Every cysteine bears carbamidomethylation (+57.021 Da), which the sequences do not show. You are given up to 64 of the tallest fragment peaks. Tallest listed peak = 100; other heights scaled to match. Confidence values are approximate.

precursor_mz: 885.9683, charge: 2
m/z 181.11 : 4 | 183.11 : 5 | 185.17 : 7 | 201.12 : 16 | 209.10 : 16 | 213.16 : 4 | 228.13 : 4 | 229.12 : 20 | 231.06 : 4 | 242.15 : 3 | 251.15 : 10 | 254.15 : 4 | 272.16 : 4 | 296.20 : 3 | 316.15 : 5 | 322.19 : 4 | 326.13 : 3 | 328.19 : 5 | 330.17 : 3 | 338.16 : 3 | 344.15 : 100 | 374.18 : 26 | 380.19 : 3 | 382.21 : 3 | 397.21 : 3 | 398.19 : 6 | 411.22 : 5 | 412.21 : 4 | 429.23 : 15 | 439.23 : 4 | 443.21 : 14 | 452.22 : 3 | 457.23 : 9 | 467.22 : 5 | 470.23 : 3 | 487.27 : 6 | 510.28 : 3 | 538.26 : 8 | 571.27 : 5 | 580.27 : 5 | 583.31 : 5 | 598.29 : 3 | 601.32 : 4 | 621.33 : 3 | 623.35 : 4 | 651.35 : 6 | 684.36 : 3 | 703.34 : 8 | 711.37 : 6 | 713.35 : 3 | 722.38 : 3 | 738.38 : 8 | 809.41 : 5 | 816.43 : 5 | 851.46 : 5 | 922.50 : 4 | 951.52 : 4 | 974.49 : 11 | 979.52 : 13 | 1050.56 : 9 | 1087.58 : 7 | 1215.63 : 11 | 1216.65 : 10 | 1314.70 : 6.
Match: IDDLVGALSALSELHAF
Assignment confidence: 0.99
Close rivals: -
Mods: none
Formula: C80H127N19O26
Mass error: +1.2 ppm
Explained intensity: 69%
Bonds covered: 10 of 16
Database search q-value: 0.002
Residues whose order the peaks leave open: I1-D2, G6-A7, S9-A10, S12-E13, H15-F17
Peaks accounted for:
181.11 → HA-CO internal
185.17 → LV-CO internal
201.12 → a2+
209.10 → HA internal
213.16 → LV internal
228.13 → VGA internal
229.12 → b2+
231.06 → DD internal
242.15 → GAL internal
251.15 → LH internal
254.15 → ALS-H2O internal
272.16 → ALS internal
316.15 → a3+
322.19 → LHA internal
326.13 → b3-H2O+
328.19 → DLV internal
330.17 → LSE internal
344.15 → b3+
374.18 → y3+
380.19 → ELH internal
429.23 → a4+
443.21 → DDLV internal
457.23 → b4+
467.22 → SELH internal
487.27 → y4+
598.29 → y5-H2O+
684.36 → b7+
703.34 → y6+
816.43 → y7+
974.49 → y9+
1087.58 → y10+
1215.63 → y12+
1314.70 → y13+

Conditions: Sample details: organism: Carassius carassius. Digested with trypsin. Spectra from Q Exactive.